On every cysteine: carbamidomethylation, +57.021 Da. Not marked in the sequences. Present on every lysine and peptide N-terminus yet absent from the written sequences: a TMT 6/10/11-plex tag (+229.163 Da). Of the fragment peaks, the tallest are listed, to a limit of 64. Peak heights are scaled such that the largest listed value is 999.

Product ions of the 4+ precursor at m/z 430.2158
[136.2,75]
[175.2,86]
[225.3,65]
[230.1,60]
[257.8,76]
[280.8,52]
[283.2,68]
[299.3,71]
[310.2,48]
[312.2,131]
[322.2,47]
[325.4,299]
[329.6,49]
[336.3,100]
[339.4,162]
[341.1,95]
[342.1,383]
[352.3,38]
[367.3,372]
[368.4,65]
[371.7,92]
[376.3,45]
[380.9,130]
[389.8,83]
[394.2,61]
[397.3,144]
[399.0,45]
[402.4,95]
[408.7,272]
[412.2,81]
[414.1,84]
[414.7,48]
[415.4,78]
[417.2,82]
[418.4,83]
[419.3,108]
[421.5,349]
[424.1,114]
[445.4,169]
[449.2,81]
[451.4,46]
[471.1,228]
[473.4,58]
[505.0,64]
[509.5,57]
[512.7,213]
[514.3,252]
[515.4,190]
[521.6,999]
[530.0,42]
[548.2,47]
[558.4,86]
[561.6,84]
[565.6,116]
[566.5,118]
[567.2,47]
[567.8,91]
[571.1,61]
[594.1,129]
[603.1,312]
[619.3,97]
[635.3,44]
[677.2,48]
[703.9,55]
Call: HFYTFTNEHHR
Reliability: 0.99
Elemental formula: C76[13C]4H109N22[15N]O20; Calculated monoisotopic mass: 1716.8324 Da; Mass error: +1.0 ppm; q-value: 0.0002; Protein: Exosome complex exonuclease RRP44 (DIS3, Q9Y2L1); Protein positions: 119-129; Stretches of unproven order: T6-N7
Peak annotations: Y immonium at 136.2, y1 at 175.2, y2 at 312.2, b3++ or a1 at 339.4, b1 at 367.3, b1 13C at 368.4, b4++ at 389.8, y6++ at 397.3, y9+++ at 402.4, y3 at 449.2, y7++ at 471.1, b2 at 514.3, y8++ at 521.6, b7++ at 571.1, y9++ at 603.1, b8++ at 635.3, b9++ at 703.9

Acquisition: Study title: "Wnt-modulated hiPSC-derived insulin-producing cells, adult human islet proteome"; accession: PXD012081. The analysed material came from Homo sapiens. The sample: run type: fraction series; material: hiPSC-derived pancreatic endocrine cells and adult pancreatic islets (mixed in TMT pool); extract: basic pH reversed-phase peptide fraction. Protease for the digest: trypsin. The instrument was Orbitrap Fusion, and the fragmentation method was CID. Fragment m/z values are accurate only to about 0.5.